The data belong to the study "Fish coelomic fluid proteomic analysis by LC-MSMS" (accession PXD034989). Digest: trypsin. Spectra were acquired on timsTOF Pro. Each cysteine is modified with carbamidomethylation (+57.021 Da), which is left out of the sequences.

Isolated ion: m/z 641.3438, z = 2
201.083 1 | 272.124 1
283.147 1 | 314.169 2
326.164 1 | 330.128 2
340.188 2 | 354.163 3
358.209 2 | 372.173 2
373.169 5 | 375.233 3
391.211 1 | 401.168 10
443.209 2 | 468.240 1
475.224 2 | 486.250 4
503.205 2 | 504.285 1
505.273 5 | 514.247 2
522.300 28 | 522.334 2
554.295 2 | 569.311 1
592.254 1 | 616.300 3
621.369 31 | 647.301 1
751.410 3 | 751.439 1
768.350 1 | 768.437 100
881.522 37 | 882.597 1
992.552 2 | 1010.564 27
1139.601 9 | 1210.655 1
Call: AAEEIFVFSLR
Confidence: very strong
Modifications: none
Formula: C60H92N14O17
Calculated mass: 1280.6765 Da
Precursor mass error: -2.7 ppm
Explained intensity: 91%
Matched peaks:
- b3, 272.124
- internal AEE, 330.128
- internal EEI-H2O, 354.163
- y3-NH3, 358.209
- internal EEI, 372.173
- a4, 373.169
- y3, 375.233
- b4, 401.168
- internal AEEI, 443.209
- a5, 486.250
- y4-H2O, 504.285
- y4-NH3, 505.273
- b5, 514.247
- y4, 522.300
- y5, 621.369
- y6-NH3, 751.410
- y6, 768.437
- y7, 881.522
- y8-H2O, 992.552
- y8, 1010.564
- y9, 1139.601
- y10, 1210.655